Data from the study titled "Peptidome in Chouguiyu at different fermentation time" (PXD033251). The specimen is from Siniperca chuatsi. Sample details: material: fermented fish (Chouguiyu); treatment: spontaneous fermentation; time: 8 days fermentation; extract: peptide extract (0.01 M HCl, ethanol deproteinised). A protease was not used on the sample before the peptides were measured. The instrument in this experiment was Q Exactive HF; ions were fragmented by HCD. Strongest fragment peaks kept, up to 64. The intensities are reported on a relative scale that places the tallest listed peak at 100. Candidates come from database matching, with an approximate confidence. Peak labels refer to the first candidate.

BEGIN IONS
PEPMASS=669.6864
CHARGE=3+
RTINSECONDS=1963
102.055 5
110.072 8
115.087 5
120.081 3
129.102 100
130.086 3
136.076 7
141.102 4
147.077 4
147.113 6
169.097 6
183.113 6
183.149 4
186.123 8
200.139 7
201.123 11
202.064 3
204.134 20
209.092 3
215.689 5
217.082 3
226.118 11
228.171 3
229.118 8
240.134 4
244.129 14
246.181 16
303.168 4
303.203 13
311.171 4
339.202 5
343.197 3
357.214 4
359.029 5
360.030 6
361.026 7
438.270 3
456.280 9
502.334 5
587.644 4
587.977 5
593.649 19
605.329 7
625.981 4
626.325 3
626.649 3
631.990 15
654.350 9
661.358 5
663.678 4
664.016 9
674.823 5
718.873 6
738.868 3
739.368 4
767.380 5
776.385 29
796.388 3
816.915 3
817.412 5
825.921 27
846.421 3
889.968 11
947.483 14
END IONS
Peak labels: 102.055 is Imm-E | 129.102 is y1-H2O | 130.086 is y1-NH3 | 136.076 is Imm-Y | 147.113 is y1 | 186.123 is y2-H2O | 201.123 is a2 | 204.134 is y2 | 229.118 is b2 | 303.203 is y3 | 339.202 is b3-H2O | 343.197 is internal-DKV | 357.214 is b3 | 438.270 is b4-H2O | 456.280 is b4 | 502.334 is y5 | 593.649 is y15+++ | 631.990 is y16+++ | 654.350 is y11++ | 663.678 is p-H2O+++ | 664.016 is p-NH3+++ | 718.873 is y12++ | 767.380 is y13-H2O++ | 776.385 is y13++ | 816.915 is y14-H2O++ | 817.412 is y14-NH3++ | 825.921 is y14++ | 889.968 is y15++ | 947.483 is y16++
Assignment: IDKVDEERYDLEAKVGK (confidence 0.99)
Modified residues: none
Formula: C87H143N23O31
Calculated mass: 2006.0320 Da
Mass error: +2.7 ppm
Share of listed intensity explained: 66%
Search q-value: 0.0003
Stretches of unproven order: E7-E12, A13-K14